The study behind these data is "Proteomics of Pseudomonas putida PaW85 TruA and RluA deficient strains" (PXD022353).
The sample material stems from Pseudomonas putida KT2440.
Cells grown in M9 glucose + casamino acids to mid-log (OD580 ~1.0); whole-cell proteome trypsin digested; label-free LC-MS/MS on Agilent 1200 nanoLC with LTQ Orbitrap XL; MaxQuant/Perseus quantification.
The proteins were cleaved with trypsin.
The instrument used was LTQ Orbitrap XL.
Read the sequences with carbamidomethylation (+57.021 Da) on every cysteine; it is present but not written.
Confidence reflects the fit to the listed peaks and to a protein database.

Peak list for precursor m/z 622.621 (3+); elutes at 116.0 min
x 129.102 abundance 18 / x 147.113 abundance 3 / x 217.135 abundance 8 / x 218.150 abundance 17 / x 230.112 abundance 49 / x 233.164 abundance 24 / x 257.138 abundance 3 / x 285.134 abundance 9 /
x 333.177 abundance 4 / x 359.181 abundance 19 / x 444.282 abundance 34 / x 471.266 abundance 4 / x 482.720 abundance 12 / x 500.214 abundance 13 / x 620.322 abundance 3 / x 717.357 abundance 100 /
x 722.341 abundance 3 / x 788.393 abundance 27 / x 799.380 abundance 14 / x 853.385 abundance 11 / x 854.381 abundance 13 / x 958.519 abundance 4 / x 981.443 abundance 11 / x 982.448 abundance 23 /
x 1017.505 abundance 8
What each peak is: 147.113 -> y1 +K; 218.150 -> y2 +A; 333.177 -> y3 +D; 717.357 -> y7; 359.181 -> y7 2+; 788.393 -> y8 +A; 1017.505 -> y10 +TQ; 230.112 -> b2 +TQ; 129.102 -> y1-H2O; 500.214 -> internal PGMVD
Rank 1: TQSAACVMTQAPGMVDAK (90%)
PTMs: only the fixed ones
Chemical formula: C75H128N22O27S3
Calculated monoisotopic mass: 1864.8481 Da
From protein: Aspartate--tRNA(Asp/Asn) ligase (aspS, Q88NJ4)
Location: 558-575
Order not fixed by the main ion series: T1-Q2, S3-M8, T9-Q10, P12-V15